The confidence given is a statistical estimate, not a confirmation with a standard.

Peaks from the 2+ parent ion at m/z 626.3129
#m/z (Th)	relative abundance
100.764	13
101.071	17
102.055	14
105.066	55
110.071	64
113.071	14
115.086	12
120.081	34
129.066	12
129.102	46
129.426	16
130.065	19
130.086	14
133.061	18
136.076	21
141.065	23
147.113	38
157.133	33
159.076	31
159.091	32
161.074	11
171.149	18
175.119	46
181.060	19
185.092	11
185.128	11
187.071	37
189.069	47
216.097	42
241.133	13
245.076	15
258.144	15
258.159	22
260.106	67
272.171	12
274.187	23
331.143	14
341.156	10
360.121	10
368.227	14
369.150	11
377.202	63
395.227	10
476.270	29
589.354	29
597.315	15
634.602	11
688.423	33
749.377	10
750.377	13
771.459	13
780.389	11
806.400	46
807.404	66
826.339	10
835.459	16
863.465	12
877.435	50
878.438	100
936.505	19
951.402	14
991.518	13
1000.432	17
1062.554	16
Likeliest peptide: ADETM[+15.9949]VLVTEK (confidence 99%)
Mass error: +3.9 ppm | Intensity explained: 25% | Protein match: Conserved protein (Rv2314c, P71898) | Protein's organism: Mycobacterium tuberculosis | Residues the ladder does not order: A1-D2, T9-E10
Interpreted peaks: Imm-E 102.055, y1-H2O+ 129.102, y1-NH3+ 130.086, y1+ 147.113, a2+ 159.076, b2+ 187.071, y2-H2O+ 258.144, y3+ 377.202, y4+ 476.270, y5+ 589.354, y6+ 688.423, y7-CH4SO+ 771.459, y7+ 835.459, y8+ 936.505

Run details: Organisms in this study: Homo sapiens and Mycobacterium tuberculosis H37Rv. Sample conditions: material: exhaled breath condensate; extract: total protein, trypsin digest. Digestion of the proteins employed trypsin. The instrument was Q Exactive HF-X.